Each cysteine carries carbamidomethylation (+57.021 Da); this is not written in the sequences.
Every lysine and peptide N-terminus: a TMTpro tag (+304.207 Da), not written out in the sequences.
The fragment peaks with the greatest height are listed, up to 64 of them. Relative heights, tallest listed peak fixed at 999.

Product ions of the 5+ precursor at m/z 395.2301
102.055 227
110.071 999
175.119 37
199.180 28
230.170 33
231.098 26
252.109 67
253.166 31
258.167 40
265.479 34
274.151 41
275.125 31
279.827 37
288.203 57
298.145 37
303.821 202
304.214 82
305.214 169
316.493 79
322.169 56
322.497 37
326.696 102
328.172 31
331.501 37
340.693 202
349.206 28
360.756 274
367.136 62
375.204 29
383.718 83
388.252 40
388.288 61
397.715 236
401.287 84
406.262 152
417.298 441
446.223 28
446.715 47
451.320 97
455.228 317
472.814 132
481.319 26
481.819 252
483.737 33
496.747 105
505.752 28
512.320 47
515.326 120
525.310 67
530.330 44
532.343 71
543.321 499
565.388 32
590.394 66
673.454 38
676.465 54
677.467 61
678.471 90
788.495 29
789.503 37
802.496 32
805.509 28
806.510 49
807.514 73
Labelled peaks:
m/z 451.320: y1 +K
m/z 304.214: y2++ +R
m/z 360.756: y3++ +I
m/z 417.298: y4++ +L
m/z 481.819: y5++ +E
m/z 532.343: y6++ +T
m/z 406.262: b1 +T
m/z 543.321: b2 +H
m/z 340.693: b3++ +H
m/z 397.715: b4++ +N
m/z 265.479: b4+++
m/z 455.228: b5++ +D
m/z 303.821: b5+++
m/z 505.752: b6++ +T
m/z 590.394: y2-NH3
m/z 472.814: y5-H2O++
m/z 525.310: b2-H2O
m/z 446.223: b5-H2O++
m/z 446.715: b5-NH3++
m/z 496.747: b6-H2O++
m/z 515.326: a2
m/z 231.098: internal TE
m/z 252.109: internal HN
m/z 275.125: internal HH
m/z 367.136: internal HND
m/z 512.320: internal ELIR
m/z 102.055: immonium E
m/z 110.071: immonium H
m/z 305.214: tag ion
Peptide candidates: {"THHNDTELIRK": "99%"}
Mods: only the fixed ones; Formula: C73[13C]14H144N22[15N]4O25; Matched intensity: 76%; Backbone bonds with an ion: 10 of 10; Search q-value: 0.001; Protein match: GMP synthase [glutamine-hydrolyzing] (Gmps, Q3THK7); Species: Mus musculus; Precursor neutral mass: 1971.114 Da; Order not fixed by the main ion series: none

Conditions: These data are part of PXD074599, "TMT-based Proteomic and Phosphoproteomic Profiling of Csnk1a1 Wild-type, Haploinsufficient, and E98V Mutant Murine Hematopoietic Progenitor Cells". The sample under study is from Mus musculus. Sample conditions: material: hematopoietic progenitor cells; extract: total proteome; mixed genotypes: Csnk1a1 wild type, heterozygous floxed, haploinsufficient, E98V mutant; fraction: 28. Enzymatic digestion was performed using trypsin. Instrument: Orbitrap Exploris 480; fragmentation: HCD.